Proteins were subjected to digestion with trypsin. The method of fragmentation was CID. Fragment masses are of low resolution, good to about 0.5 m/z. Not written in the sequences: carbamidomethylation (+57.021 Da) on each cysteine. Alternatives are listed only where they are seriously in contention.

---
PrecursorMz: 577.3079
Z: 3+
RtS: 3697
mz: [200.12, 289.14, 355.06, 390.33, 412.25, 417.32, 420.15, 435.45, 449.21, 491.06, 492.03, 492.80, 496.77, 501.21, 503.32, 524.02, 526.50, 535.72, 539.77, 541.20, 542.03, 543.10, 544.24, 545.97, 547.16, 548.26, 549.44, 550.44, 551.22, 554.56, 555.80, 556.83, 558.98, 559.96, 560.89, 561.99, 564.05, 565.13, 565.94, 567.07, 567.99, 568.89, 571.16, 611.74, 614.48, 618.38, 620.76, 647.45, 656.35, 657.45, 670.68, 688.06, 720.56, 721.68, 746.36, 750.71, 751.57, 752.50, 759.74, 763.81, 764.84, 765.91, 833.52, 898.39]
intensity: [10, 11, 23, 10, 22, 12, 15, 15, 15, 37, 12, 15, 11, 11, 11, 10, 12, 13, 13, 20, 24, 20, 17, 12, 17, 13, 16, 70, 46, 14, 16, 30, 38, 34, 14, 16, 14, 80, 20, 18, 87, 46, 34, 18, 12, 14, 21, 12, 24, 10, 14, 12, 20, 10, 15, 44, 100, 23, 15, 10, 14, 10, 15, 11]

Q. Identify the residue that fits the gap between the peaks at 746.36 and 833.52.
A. The spacing of 87.16 matches serine (S), whose residue mass is 87.03.

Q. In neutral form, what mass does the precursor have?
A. 1728.902 Da, the result of (m/z minus 1.00728) times 3.

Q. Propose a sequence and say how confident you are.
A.
  TVDHILAFSQDIVSGK, probability 99%

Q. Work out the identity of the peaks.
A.
ion	m/z
y4	390.33
y8^2	417.32
b8^2	449.21
y9^2	491.06
b9^2	492.80
y5	503.32
y10^2	526.50
b10^2	556.83
b11^2	614.48
y6	618.38
b13^2	720.56
y7	746.36
b14^2	763.81
y8	833.52

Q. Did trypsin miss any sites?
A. Missed sites: 0.

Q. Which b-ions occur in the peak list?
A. b8, b9, b10, b11, b13 and b14.

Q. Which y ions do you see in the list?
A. y4, y5, y6, y7, y8, y9 and y10.